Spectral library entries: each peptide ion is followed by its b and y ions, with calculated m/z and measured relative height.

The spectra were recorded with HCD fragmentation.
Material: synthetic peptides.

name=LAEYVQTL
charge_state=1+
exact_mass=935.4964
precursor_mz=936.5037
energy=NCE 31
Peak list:
805.409 / 4 "b7+"
704.361 / 6 "b6+"
576.303 / 23 "b5+"
477.234 / 50 "b4+"
361.208 / 15 "y3+"
314.171 / 100 "b3+"
233.150 / 5 "y2+"
185.128 / 41 "b2+"
132.102 / 15 "y1+"

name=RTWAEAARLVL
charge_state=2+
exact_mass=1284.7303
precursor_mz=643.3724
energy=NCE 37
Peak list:
1129.636 / 56 "y10+"
1028.589 / 50 "y9+"
842.509 / 41 "y8+"
786.389 / 31 "b7+"
771.472 / 22 "y7+"
715.352 / 45 "b6+"
644.315 / 50 "b5+"
642.430 / 39 "y6+"
577.825 / 40 "b10++"
571.393 / 8 "y5+"
528.291 / 23 "b9++"
515.273 / 11 "b4+"
514.798 / 6 "y9++"
471.749 / 100 "b8++"
393.698 / 7 "b7++"
358.180 / 6 "b6++"
258.156 / 9 "b2+"
231.170 / 16 "y2+"
132.102 / 15 "y1+"

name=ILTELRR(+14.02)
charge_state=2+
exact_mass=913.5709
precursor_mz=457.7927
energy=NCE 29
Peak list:
801.494 / 14 "y6+"
726.451 / 46 "b6+"
688.410 / 79 "y5+"
587.362 / 9 "y4+"
570.350 / 17 "b5+"
401.251 / 80 "y6++"
344.709 / 50 "y5++"
328.223 / 9 "b3+"
294.185 / 9 "y4++"
227.175 / 59 "b2+"
189.135 / 100 "y1+"

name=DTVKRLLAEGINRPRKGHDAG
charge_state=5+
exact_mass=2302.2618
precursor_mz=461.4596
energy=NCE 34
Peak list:
795.927 / 8 "y15++"
740.380 / 11 "y7+"
739.385 / 37 "y14++"
703.866 / 29 "y13++"
696.403 / 10 "y19+++"
663.380 / 37 "y18+++"
639.345 / 45 "y12++"
620.682 / 11 "y17+++"
554.292 / 11 "y10++"
542.311 / 18 "b10++"
530.953 / 6 "y15+++"
513.801 / 48 "b9++"
469.580 / 10 "y13+++"
449.279 / 11 "b8++"
426.566 / 27 "y12+++"
419.220 / 5 "y8++"
413.761 / 6 "b7++"
357.219 / 10 "b6++"
300.677 / 23 "b5++"
262.103 / 8 "y3+"
217.082 / 100 "b2+"
147.076 / 92 "y2+"

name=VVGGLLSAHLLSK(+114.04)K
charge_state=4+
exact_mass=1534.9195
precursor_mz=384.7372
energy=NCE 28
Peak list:
997.579 / 6 "y8+"
910.547 / 3 "y7+"
839.510 / 9 "y6+"
702.451 / 33 "y5+"
669.399 / 25 "y12++"
640.888 / 17 "y11++"
612.377 / 15 "y10++"
589.367 / 36 "y4+"
555.835 / 77 "y9++"
499.293 / 100 "y8++"
476.283 / 26 "y3+"
455.777 / 17 "y7++"
426.271 / 12 "b5+"
420.259 / 53 "y6++"
389.251 / 7 "y2+"
370.893 / 1 "y9+++"
313.187 / 15 "b4+"
256.166 / 1 "b3+"
199.144 / 19 "b2+"
147.113 / 7 "y1+"

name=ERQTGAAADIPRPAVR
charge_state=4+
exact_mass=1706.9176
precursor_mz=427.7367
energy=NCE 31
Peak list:
900.417 / 1 "b9+"
714.353 / 7 "b7+"
695.431 / 2 "y6+"
647.865 / 1 "y13++"
643.316 / 24 "b6+"
597.341 / 19 "y12++"
572.279 / 28 "b5+"
568.830 / 32 "y11++"
533.312 / 100 "y10++"
526.966 / 2 "y15+++"
515.257 / 3 "b4+"
497.793 / 80 "y9++"
462.275 / 56 "y8++"
442.277 / 8 "y4+"
414.210 / 8 "b3+"
404.761 / 82 "y7++"
348.219 / 33 "y6++"
322.162 / 2 "b6++"
286.643 / 2 "b5++"
286.151 / 6 "b2+"
175.119 / 21 "y1+"

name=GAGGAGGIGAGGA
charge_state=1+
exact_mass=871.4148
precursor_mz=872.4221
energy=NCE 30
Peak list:
726.353 / 42 "b11+"
669.331 / 44 "b10+"
598.294 / 50 "b9+"
559.283 / 62 "y8+"
541.273 / 100 "b8+"
445.241 / 59 "y6+"
428.189 / 68 "b7+"
371.167 / 30 "b6+"
332.156 / 50 "y5+"
314.146 / 37 "b5+"
243.109 / 36 "b4+"
204.098 / 36 "y3+"

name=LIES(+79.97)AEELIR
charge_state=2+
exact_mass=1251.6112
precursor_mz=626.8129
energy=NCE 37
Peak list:
730.409 / 23 "y6+"
659.372 / 43 "y5+"
530.330 / 38 "y4+"
401.287 / 34 "y3+"
288.203 / 47 "y2+"
227.175 / 41 "b2+"
175.119 / 100 "y1+"